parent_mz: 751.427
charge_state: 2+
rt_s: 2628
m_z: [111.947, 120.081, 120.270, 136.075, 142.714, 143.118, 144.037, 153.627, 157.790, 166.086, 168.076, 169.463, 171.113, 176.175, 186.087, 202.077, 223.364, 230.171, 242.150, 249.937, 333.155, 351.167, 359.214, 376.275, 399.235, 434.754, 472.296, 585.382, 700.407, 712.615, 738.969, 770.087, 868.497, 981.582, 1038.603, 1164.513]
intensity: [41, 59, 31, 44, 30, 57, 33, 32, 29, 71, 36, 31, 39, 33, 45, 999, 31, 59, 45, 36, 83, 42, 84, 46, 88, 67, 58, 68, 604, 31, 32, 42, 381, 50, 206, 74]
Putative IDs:
1. [TMT6plex]-EIIDPALGLQGF, low
2. [TMT6plex]-ELIDPAIGLQGF, low
The sequence fits with Ile and with Leu.
Matched peaks (best match): y1 166.086; y3 351.167; b1 359.214; b2 472.296; b3 585.382; b4 700.407; b6 868.497; b7 981.582; b8 1038.603; y3-H2O 333.155; int(LG-CO) 143.118; int(LG) 171.113; int(QG) 186.087; int(LQ) 242.150; imm. F 120.081; whole tag 230.171

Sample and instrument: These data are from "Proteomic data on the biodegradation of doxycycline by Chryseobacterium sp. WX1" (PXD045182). Sample species: Chryseobacterium sp. P567. Experimental condition: strain: WX1; material: cells; time: 24 h; medium: doxycycline degradation medium. The proteins underwent trypsin digestion. For these measurements the instrument was Orbitrap Exploris 480 and fragmentation was done by HCD.